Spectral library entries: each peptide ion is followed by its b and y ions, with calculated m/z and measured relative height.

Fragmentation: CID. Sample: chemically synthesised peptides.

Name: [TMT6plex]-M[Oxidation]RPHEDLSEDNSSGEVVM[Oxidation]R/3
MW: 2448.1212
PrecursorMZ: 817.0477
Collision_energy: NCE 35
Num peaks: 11
506.248 62 b_6 2+
520.291 12 y_4
670.827 12 b_9 2+
728.340 100 b_10 2+
767.418 12 b_4
777.341 12 y_14 2+
785.362 62 b_11 2+
793.387 12 y_7
965.426 25 b_15 2+
994.462 38 y_9
1438.648 25 y_13

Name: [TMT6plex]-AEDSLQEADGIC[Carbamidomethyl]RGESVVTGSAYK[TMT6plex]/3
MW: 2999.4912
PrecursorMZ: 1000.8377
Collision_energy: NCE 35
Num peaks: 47
301.207 2 b_1
376.276 8 y_1
377.718 2 y_5 2+
430.250 5 b_2
527.311 1 y_8 2+
539.339 8 y_2
545.277 29 b_3
610.376 4 y_3
632.309 4 b_4
697.408 4 y_4
741.909 4 y_12 2+
745.393 5 b_5
754.430 7 y_5
821.925 5 y_13 2+
837.901 7 b_13 2+
855.477 16 y_6
866.412 5 b_14 2+
873.452 9 b_6
878.467 2 y_14 2+
906.977 100 y_15 2+
930.933 17 b_15 2+
954.546 10 y_7
964.491 72 y_16 2+
974.449 22 b_16 2+
1002.494 4 b_7
1023.984 8 b_17 2+
1053.614 2 y_8
1064.531 10 y_18 2+
1073.531 11 b_8
1124.042 6 b_19 2+
1128.560 5 y_19 2+
1140.646 10 y_9
1152.552 3 b_20 2+
1185.102 3 y_20 2+
1188.558 73 b_9
1196.068 7 b_21 2+
1228.618 36 y_21 2+
1231.587 9 b_22 2+
1245.580 4 b_10
1286.132 4 y_22 2+
1313.119 9 b_23 2+
1326.710 7 y_11
1350.653 6 y_23 2+
1358.664 5 b_11
1518.694 1 b_12
1642.842 1 y_13
1812.948 4 y_15

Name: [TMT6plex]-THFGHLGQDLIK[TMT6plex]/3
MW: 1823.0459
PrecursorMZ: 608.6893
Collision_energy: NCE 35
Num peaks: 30
245.184 1 y_2 2+
301.726 6 y_3 2+
331.218 4 b_1
336.687 2 b_4 2+
359.239 2 y_4 2+
376.276 86 y_1
405.216 80 b_5 2+
423.268 3 y_5 2+
461.758 59 b_6 2+
468.277 19 b_2
489.360 86 y_2
490.269 41 b_7 2+
508.321 9 y_7 2+
554.298 67 b_8 2+
576.851 25 y_8 2+
602.444 66 y_3
611.812 35 b_9 2+
615.345 18 b_3
668.354 100 b_10 2+
672.367 34 b_4
678.896 14 y_10 2+
717.471 49 y_4
724.896 53 b_11 2+
747.425 5 y_11 2+
809.426 40 b_5
845.529 18 y_5
902.551 75 y_6
922.510 4 b_6
979.531 3 b_7
1015.635 14 y_7